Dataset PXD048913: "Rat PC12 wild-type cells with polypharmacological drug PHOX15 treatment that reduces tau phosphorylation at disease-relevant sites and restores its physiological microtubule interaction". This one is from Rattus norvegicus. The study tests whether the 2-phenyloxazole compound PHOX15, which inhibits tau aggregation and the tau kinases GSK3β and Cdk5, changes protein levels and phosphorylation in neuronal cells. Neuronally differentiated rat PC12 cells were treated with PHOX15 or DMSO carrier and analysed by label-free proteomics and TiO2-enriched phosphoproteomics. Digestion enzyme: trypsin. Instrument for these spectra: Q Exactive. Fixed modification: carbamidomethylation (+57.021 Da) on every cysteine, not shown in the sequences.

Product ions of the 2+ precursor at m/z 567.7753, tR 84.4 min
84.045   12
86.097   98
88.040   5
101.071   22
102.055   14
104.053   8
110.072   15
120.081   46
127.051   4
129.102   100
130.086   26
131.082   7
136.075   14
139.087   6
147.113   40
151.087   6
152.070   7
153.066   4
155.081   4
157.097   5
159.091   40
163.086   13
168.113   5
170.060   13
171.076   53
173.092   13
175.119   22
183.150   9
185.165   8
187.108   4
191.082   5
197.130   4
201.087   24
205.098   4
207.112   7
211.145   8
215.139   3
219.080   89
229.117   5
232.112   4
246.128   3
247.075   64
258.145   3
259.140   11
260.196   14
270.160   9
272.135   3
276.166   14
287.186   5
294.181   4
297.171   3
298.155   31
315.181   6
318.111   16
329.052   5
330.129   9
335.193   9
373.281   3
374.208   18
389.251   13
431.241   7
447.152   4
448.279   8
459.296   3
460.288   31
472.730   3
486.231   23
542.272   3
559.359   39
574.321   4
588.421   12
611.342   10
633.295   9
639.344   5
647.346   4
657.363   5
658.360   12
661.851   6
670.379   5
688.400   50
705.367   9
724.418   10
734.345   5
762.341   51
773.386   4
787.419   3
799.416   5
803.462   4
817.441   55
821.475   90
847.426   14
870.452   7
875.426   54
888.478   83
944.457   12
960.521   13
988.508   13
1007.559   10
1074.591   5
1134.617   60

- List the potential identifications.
  DMAEEVAITR (99%)

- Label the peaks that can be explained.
    86.097 imm L/I
  219.080 a2
  888.478 y8
  247.075 b2
  817.441 y7
  688.400 y6
  559.359 y5
  460.288 y4
  175.119 y1
  318.111 b3
  102.055 imm E
  276.166 y2
  389.251 y3
  84.045 imm E-H2O
  259.140 y2-NH3
  330.129 AEE internal
  104.053 imm M
  88.040 a1
  447.152 b4
Likely interfering peptide: KWPLYLSTK (2+), giving y1 147.113, b2 315.181, y3 335.193, y4 448.279, y5 611.342, y7 821.475, y8 1007.559